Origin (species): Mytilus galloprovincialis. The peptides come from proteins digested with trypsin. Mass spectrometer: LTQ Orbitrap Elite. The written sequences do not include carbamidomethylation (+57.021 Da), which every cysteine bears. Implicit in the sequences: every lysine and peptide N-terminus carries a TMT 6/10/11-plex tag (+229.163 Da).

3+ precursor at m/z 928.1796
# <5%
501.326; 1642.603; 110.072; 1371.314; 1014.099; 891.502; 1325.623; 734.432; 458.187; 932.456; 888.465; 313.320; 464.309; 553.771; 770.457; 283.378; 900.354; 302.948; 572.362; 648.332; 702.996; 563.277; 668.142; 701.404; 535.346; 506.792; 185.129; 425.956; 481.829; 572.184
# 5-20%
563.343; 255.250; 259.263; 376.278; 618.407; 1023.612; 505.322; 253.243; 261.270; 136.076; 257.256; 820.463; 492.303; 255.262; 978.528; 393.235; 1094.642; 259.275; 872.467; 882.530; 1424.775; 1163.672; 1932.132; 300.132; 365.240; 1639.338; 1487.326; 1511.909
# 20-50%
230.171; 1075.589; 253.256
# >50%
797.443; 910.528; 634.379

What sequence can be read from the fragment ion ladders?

The precursor at m/z 928.1796, charge 3+, has a neutral mass of 2781.517 Da.

y ladder, starting at 19.018 for water plus a proton, read from the C-terminus:
y1 376.278: +357.260 = K(+229.16)
y2 505.322: +129.044 = E
y3 618.407: +113.085 = L/I
y5 820.463: +202.056 = a mass that would fit D + S
y6 891.502: +71.039 = A
y7 978.528: +87.026 = S
y8 1075.589: +97.061 = P
From the final y ion to the full peptide (MH+): 1706.94 = an unread stretch

b ladder (N-terminus first), start = proton (1.007):
b1 393.235: +392.228 = Y with the terminal +229.16
b2 492.303: +99.068 = V
b3 563.343: +71.040 = A
b4 634.379: +71.036 = A
b5 797.443: +163.064 = Y
b6 910.528: +113.085 = L/I
b7 1023.612: +113.084 = L/I
b8 1094.642: +71.030 = A

b 1094.642 plus y 1075.589 differs from the neutral mass plus two protons by 613.30 = an unread stretch

So far the sequence reads YVAAYLLA<gap 613.30>PSA<gap 202.056>LEK, with masses in place of the unread parts. L stands for leucine or isoleucine, which have the same mass.

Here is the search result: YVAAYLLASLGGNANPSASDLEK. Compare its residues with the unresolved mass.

SLGGNAN accounts for the 613.30 gap (calc. 613.282).
SD accounts for the 202.056 gap (calc. 202.059).
Total: 2781.495 Da calculated, 2781.517 Da from the precursor.

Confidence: 0.99
Fragment assignments: {"y1": 376.278, "y2": 505.322, "y3": 618.407, "y5": 820.463, "y6": 891.502, "y7": 978.528, "y8": 1075.589, "b1": 393.235, "b2": 492.303, "b3": 563.343, "b4": 634.379, "b5": 797.443, "b6": 910.528, "b7": 1023.612, "b8": 1094.642, "b9-H2O": 1163.672, "a1": 365.240, "a2": 464.309, "a3": 535.346, "a6": 882.530, "internal LA": 185.129, "internal NAN": 300.132, "internal PSASD": 458.187, "imm(Y)": 136.076, "tag ion": 230.171}